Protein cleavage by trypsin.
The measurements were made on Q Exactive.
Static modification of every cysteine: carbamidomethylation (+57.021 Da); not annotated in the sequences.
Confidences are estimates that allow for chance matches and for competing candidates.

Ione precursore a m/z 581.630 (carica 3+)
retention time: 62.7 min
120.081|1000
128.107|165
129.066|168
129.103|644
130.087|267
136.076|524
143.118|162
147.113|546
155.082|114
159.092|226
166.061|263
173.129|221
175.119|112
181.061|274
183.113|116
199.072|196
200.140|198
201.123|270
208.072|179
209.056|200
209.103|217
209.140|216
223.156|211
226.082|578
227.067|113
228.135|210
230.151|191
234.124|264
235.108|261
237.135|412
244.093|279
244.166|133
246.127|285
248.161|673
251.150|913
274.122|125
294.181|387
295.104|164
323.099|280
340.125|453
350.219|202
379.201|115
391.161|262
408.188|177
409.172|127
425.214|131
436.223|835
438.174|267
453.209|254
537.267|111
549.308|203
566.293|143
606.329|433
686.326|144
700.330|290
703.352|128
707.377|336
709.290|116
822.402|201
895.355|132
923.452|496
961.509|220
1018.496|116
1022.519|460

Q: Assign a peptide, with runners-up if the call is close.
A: {"ENNILHVTDTGIGMTK": "confident"}

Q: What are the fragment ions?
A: 147.113 (y1) | 248.161 (y2) | 379.201 (y3) | 436.223 (y4) | 549.308 (y5) | 606.329 (y6) | 707.377 (y7) | 822.402 (y8) | 923.452 (y9) | 1022.519 (y10) | 244.093 (b2) | 129.103 (y1-H2O) | 130.087 (y1-NH3) | 230.151 (y2-H2O) | 226.082 (b2-H2O) | 227.067 (b2-NH3) | 340.125 (b3-H2O) | 453.209 (b4-H2O) | 566.293 (b5-H2O) | 703.352 (b6-H2O) | 1018.496 (b9-H2O) | 228.135 (internal GIG) | 350.219 (internal LHV)

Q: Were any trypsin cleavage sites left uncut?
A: No site was missed.

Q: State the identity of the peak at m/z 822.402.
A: The identity of the m/z 822.402 peak is y8: the last 8 residues (DTGIGMTK), charge 1+.

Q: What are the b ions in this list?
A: b2.

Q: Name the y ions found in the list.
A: y1, y2, y3, y4, y5, y6, y7, y8, y9 and y10.